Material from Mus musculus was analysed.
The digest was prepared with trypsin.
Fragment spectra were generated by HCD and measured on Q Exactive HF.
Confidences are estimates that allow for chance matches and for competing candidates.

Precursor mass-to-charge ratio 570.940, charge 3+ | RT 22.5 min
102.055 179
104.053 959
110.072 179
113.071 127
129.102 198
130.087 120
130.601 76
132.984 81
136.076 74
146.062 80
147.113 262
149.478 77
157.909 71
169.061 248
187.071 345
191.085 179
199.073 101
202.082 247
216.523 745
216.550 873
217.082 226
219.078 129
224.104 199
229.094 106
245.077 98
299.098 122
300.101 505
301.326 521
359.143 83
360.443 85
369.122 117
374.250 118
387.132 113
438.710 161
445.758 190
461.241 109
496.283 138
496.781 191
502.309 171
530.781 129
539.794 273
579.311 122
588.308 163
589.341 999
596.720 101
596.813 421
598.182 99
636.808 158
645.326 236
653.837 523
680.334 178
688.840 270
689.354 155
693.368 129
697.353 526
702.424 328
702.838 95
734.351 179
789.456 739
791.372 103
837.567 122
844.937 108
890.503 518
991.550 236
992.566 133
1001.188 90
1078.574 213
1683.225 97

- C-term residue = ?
  Lysine, K.

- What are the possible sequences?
  EGMSNNSTTSISQARK (confidence 0.99)

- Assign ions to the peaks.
  - y5, 589.341
- Imm-M, 104.053
- y7, 789.456
- y13^2+, 697.353
- y12^2+, 653.837
- y8, 890.503
- b3-18, 300.101
- y11^2+, 596.813
- b2, 187.071
- y6, 702.424
- y10^2+, 539.794
- y13-17^2+, 688.840
- y1, 147.113
- b2-18, 169.061
- internal-SN, 202.082
- y12-17^2+, 645.326
- y9, 991.550
- y10, 1078.574
- y1-18, 129.102
- y8^2+, 445.758
- a1, 102.055
- internal-MS-28, 191.085
- y4, 502.309
- y11-17^2+, 588.308
- y9^2+, 496.283
- internal-MS, 219.078
- y1-17, 130.087
- y3, 374.250
- b4-18, 387.132
- internal-NN, 229.094